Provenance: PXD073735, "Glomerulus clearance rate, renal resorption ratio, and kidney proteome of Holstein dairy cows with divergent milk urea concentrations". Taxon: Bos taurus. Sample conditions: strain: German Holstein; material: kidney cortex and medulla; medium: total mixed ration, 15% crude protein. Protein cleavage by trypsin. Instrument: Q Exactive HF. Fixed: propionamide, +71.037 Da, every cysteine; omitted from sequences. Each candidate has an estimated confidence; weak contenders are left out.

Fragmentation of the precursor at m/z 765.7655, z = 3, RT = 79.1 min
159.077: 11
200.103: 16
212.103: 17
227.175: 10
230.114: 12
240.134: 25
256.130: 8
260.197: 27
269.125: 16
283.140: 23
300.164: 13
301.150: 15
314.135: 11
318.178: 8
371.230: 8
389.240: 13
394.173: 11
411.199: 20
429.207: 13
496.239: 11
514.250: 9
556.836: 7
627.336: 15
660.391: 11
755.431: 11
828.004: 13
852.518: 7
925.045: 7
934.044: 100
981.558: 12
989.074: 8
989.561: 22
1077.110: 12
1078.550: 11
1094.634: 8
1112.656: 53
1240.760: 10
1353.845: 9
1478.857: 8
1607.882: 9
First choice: AAGTQPDTSILKPELLSAIEKL, probability 99%
Molecular formula: C102H175N25O34; Species: Bos taurus; Measured neutral mass: 2294.275 Da; Order taken from the database: P6-D7, T8-I10, P13-L16, S17-I19, K21-L22
Fragment assignments:
159.077: GT internal
200.103: b3
212.103: TQ-H2O internal
227.175: IL internal
230.114: TQ internal
260.197: y2
283.140: b4-H2O
301.150: b4
314.135: PDT internal
371.230: y3-H2O
389.240: y3
411.199: b5-H2O
429.207: b5
514.250: PDTSI internal
556.836: y10²⁺
627.336: PDTSIL internal
660.391: y6
828.004: y15²⁺
925.045: y17-H2O²⁺
934.044: y17²⁺
989.074: y18-H2O²⁺
989.561: y18-NH3²⁺
1077.110: y20²⁺
1094.634: y10-H2O
1112.656: y10
1240.760: y11
1353.845: y12